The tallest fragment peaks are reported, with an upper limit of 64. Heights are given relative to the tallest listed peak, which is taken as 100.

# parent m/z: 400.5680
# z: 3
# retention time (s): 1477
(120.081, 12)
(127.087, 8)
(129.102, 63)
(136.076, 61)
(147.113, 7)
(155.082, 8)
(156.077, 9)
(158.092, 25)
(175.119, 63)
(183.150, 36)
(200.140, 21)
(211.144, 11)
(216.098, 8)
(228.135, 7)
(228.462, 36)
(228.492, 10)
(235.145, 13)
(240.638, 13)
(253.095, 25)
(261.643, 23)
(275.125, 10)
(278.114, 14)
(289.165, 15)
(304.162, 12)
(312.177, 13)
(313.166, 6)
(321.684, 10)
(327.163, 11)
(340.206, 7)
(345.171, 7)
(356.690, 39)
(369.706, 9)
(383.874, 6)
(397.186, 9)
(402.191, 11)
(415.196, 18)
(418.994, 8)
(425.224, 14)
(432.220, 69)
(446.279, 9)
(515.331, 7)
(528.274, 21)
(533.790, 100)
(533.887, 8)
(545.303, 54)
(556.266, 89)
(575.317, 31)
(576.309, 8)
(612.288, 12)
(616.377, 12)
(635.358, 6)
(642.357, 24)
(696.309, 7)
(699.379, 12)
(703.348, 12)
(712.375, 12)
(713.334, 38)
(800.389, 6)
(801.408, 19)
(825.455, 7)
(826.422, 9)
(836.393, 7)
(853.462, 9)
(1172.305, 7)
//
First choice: KVFLHEATVR - 99%
Mods: none | Molecular formula: C55H90N16O14 | Monoisotopic mass: 1198.6822 Da | Precursor mass error: -0.1 ppm | Backbone bonds with an ion: 5 of 9 | Protein match: Sterol regulatory element-binding protein 2 (SREBF2, Q12772) | Position in protein: 1031-1040 | Organism: Homo sapiens | Observed mass: 1198.682 Da
Fragment ions:
175.119 → y1
446.279 → y4
575.317 → y5
712.375 → y6
356.690 → y6^2
825.455 → b7
158.092 → y1-NH3
211.144 → b2-NH3
120.081 → imm(F)

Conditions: Source species: Homo sapiens. The sample: strain: HEK-293T; material: nuclear extract; extract: mNeonGreen-Trap immunoprecipitation. Digestion protease: trypsin. Spectra were acquired by HCD fragmentation; the instrument was Orbitrap Exploris 480.